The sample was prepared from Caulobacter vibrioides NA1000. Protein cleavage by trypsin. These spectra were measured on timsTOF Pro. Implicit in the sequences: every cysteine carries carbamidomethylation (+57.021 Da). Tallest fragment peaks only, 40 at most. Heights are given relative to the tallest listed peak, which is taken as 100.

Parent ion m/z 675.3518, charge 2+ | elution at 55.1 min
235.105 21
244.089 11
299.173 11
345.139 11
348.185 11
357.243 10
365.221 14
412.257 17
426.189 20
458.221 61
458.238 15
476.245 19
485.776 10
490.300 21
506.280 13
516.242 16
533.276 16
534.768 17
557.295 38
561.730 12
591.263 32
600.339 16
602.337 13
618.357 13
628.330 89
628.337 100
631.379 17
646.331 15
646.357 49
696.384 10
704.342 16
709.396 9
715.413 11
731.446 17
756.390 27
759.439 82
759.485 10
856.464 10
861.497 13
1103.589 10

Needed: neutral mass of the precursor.
The value is 1348.689 Da, the product of (m/z − 1.00728) and 2.

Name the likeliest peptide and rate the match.
1) SFLQGLLTQDVE (prob. 0.99)

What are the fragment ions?
235.105 b2, 299.173 int(LQG), 345.139 int(TQD), 412.257 int(LQGL), 458.221 int(LTQD), 458.238 b4-18, 476.245 b4, 516.242 b5-17, 533.276 b5, 591.263 y5, 618.357 a6, 628.337 b6-18, 646.357 b6, 704.342 y6, 731.446 a7, 759.439 b7, 1103.589 b10

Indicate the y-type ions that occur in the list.
y5 and y6.

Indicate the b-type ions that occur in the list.
b2, b4, b5, b6, b7 and b10.

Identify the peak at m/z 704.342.
That's y6 at m/z 704.342, in other words the last 6 residues (LTQDVE), charge 1+.